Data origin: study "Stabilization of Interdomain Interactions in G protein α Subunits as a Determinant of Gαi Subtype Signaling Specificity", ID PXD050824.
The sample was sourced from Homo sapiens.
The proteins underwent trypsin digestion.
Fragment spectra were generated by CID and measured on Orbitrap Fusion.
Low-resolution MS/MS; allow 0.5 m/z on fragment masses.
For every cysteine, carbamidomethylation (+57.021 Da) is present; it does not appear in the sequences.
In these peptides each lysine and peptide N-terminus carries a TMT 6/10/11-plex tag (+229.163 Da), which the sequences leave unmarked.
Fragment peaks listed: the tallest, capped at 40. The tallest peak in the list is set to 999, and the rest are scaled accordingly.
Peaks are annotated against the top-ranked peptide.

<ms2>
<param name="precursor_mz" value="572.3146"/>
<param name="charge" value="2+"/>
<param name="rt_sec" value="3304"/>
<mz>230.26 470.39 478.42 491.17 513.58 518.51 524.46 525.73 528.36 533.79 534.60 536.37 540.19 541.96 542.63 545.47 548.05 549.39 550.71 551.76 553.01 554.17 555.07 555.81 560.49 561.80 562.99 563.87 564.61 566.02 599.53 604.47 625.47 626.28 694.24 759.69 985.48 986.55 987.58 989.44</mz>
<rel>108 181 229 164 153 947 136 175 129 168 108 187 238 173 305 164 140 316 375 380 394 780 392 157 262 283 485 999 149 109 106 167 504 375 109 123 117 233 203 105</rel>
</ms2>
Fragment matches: 491.17 (b2) | 540.19 (y4) | 562.99 (precursor-H2O(2+)) | 604.47 (b3)
Peptide: FNIHNNR 75%; or anything else 25%